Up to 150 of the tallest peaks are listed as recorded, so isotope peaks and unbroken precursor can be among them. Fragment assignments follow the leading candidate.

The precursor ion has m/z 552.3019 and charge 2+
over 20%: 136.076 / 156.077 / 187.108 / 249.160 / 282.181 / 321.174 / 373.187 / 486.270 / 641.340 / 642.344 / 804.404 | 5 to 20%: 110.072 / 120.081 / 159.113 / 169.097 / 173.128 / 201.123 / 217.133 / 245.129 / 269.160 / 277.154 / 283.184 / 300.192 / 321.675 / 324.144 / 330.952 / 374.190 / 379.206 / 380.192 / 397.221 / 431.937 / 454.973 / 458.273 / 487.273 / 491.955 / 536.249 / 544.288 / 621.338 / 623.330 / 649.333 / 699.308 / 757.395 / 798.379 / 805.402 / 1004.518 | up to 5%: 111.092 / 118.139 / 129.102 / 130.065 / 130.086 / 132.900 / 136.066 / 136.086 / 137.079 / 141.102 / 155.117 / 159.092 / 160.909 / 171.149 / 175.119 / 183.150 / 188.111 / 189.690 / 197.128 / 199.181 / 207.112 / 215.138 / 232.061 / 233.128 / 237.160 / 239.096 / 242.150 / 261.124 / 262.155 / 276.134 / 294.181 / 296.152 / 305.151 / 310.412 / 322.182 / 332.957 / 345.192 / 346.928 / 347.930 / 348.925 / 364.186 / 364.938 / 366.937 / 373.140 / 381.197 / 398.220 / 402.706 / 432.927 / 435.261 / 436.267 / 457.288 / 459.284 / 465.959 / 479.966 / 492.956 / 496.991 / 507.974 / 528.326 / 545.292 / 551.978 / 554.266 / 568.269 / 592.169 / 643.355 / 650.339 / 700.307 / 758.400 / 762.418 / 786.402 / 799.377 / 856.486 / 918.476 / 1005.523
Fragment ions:
  156.077 y1
  269.160 y2
  397.221 y3
  544.288 y4
  641.340 y5
  321.174 y5^2+
  804.404 y6
  402.706 y6^2+
  1004.518 y8
  187.108 b2
  300.192 b3
  379.206 y3-H2O
  380.192 y3-NH3
  169.097 b2-H2O
  282.181 b3-H2O
  159.113 a2
  173.128 SL-CO internal
  201.123 SL internal
  217.133 PF-CO internal
  233.128 YP-CO internal
  242.150 QI internal
  245.129 PF internal
  249.160 LY-CO internal
  261.124 YP internal
  276.134 FQ internal
  277.154 LY internal
  364.186 SLY internal
  373.187 PFQ internal
  486.270 PFQI internal
  536.249 YPFQ internal
  110.072 imm H
  120.081 imm F
  136.076 imm Y
  137.079 imm Y 13C
  188.111 b2 13C
  283.184 b3-H2O 13C
  321.675 y5^2+ 13C
  374.190 PFQ internal 13C
  381.197 y3-NH3 13C
  398.220 y3 13C
  487.273 PFQI internal 13C
  545.292 y4 13C
  642.344 y5 13C
  805.402 y6 13C
  1005.523 y8 13C
Best candidate: VSLYPFQIH
Estimated probability: 0.90
Also possible: none in contention
Chemical formula: C54H78N12O13 | Calculated mass: 1102.5811 Da | Intensity explained: 78% | Backbone bonds with an ion: 8 of 8 | Source protein: Phosphatidate cytidylyltransferase 1 (CDS1, Q92903) | Protein positions: 347-355 | Organism: Homo sapiens

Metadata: The sample originates from Homo sapiens. Method used for fragmentation: HCD.